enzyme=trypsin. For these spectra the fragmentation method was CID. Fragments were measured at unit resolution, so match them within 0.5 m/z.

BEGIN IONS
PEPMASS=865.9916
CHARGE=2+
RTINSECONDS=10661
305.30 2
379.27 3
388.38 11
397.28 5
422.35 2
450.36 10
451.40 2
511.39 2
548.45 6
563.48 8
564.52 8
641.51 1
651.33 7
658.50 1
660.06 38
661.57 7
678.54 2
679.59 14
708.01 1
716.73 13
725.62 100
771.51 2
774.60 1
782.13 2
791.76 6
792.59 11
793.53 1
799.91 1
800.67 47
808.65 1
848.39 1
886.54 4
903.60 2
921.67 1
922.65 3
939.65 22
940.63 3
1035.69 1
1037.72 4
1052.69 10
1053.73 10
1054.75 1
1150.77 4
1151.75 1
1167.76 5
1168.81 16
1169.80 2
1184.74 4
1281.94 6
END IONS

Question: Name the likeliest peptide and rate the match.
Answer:
1. (+304.21)-SREDM(+15.99)IDIK(+304.21) (99%)

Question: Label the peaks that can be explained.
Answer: 939.65 y5; 679.59 y3; 792.59 b4 or y4; 1052.69 b6; 564.52 y2; 661.57 y3-H2O; 548.45 b2; 1167.76 b7; 1037.72 y6-NH3; 1150.77 b7-NH3; 940.63 y5 isotope; 1151.75 b7-NH3 isotope

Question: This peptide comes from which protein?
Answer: Ras-related protein Rab-6A (RAB6A, P20340), residues 184 to 192.

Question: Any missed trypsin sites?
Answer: After R2; 1 in total.

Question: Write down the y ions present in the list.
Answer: y2, y3 and y5.

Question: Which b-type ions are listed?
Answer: b2, b6 and b7.